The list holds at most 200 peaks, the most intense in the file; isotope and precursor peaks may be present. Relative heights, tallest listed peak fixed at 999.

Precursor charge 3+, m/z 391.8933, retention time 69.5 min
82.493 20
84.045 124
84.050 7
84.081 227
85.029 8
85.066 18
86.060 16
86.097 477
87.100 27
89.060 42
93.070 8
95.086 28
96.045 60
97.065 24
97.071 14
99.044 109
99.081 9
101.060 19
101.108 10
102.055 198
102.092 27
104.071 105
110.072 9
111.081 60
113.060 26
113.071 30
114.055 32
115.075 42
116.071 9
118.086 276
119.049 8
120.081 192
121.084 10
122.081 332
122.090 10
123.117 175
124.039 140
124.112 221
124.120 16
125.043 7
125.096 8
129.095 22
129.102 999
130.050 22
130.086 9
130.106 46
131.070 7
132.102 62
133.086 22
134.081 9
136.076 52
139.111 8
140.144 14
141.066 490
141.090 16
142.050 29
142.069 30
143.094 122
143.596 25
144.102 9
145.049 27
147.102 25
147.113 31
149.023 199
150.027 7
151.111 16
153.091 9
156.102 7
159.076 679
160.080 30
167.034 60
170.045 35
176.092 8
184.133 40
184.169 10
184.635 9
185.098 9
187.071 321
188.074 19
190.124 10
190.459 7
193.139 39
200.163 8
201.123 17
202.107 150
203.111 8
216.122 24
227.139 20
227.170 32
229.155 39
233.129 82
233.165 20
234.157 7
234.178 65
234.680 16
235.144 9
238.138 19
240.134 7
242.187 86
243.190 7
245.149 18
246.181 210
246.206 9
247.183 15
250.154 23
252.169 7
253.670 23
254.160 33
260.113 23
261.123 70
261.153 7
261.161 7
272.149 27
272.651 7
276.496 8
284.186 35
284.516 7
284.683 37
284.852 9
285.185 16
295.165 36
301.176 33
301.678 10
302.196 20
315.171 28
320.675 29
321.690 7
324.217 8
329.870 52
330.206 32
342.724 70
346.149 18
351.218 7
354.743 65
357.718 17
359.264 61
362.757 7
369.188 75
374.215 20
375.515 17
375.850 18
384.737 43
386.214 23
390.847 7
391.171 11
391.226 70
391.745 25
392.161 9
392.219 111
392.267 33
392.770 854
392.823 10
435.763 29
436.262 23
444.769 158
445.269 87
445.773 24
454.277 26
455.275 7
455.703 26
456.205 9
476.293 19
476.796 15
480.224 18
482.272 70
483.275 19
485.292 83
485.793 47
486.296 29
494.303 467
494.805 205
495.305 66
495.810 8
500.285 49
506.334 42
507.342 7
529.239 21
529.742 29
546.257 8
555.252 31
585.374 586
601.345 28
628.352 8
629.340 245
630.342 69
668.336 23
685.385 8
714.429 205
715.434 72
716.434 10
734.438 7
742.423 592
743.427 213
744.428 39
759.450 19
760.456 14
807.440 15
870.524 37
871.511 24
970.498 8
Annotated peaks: y1 +V = 118.086 | y2 +K = 246.181 | y3 +L = 359.264 | y4 +F = 506.334 | y4²⁺ = 253.670 | y6 +DI = 734.438 | y8²⁺ +PR = 494.303 | y8³⁺ = 329.870 | b2 +GE = 187.071 | b5 +PRD = 555.252 | b6 +I = 668.336 | y2-NH3 = 229.155 | a2 = 159.076 | precursor-NH3³⁺ = 386.214 | internal PRD = 369.188 | internal PRDI = 482.272 | internal PRDIF = 629.340 | internal PRDIFL = 742.423 | immonium E-H2O = 84.045 | immonium K-NH3 = 84.081 | immonium L/I = 86.097 | immonium K = 101.108 | immonium E = 102.055 | immonium F = 120.081 | immonium L/I 13C = 87.100 | immonium F 13C = 121.084 | a2 13C = 160.080 | b2 13C = 188.074 | y2 13C = 247.183 | y8³⁺ 13C = 330.206 | internal PRDI 13C = 483.275 | y8²⁺ 13C = 494.805 | y8²⁺ 13C2 = 495.305 | y8²⁺ 13C3 = 495.810 | y4 13C = 507.342 | internal PRDIF 13C = 630.342 | internal PRDIFL 13C = 743.427 | internal PRDIFL 13C2 = 744.428
Plausible peptides: {"GEPRDIFLKV": 0.99}
PTMs: none | Formula: C54H88N14O15 | Theoretical neutral mass: 1172.6554 Da | Error: +2.3 ppm | Matched intensity: 38% | Bonds covered: 7 of 9 | Source protein: Nephrocystin-4 (NPHP4, O75161) | Location: 1189-1198 | Species: Homo sapiens | Order not shown by the fragments: G1-E2, P3-R4

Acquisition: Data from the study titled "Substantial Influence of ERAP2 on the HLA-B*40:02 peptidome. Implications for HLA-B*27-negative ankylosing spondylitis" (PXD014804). Taxonomy: Homo sapiens. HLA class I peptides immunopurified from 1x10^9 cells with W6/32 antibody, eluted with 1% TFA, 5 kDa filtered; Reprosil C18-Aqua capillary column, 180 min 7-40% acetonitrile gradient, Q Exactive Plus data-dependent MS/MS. Conditions of this sample: strain: HMy2.C1R transfected with HLA-B*40:02; material: B lymphoblastoid cells; extract: HLA class I-bound peptides (W6/32 immunoaffinity, acid elution). No digest: the peptides were measured without adding a protease. Fragmentation method: HCD.